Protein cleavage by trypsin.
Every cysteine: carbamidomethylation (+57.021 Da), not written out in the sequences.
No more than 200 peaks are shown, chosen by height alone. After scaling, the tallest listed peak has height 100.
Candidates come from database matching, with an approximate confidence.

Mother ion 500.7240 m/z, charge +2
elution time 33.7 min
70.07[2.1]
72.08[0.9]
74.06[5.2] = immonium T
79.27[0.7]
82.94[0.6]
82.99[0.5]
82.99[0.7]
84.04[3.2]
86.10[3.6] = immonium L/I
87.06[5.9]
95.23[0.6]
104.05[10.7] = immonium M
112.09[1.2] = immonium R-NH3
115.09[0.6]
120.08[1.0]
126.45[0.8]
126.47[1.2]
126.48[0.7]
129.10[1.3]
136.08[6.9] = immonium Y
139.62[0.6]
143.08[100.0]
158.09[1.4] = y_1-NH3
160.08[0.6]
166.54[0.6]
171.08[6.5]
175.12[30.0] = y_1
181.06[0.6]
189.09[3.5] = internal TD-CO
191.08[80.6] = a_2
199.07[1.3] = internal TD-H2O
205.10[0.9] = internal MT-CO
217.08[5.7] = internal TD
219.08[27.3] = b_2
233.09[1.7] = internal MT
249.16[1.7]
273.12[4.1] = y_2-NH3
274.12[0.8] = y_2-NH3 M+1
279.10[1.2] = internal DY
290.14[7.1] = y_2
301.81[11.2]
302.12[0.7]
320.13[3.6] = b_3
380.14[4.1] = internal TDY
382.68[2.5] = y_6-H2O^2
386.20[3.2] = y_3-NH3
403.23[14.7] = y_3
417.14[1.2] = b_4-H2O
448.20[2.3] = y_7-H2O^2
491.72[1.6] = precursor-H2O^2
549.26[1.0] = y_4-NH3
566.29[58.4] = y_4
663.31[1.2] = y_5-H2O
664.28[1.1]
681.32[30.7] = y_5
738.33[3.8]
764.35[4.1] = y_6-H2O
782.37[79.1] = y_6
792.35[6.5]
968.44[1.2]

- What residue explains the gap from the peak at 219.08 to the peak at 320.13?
  Gap: 101.05 | Match: threonine (T) | Residue mass: 101.05

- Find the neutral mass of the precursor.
  999.433 Da, the result of (m/z minus 1.00728) times 2.

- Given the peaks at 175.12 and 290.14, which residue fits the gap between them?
  For a gap of 115.02, the match is aspartate (D), with residue mass 115.03.

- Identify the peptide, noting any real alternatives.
  SMTDYLDR (firm)

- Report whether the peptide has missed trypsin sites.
  Missed cleavages: none.

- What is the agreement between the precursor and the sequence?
  Taking 500.7238 as the calculated m/z, the error equals +0.3 ppm.

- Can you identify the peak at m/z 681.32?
  Assignment for m/z 681.32: y_5, i.e. the last 5 residues (DYLDR), charge 1+.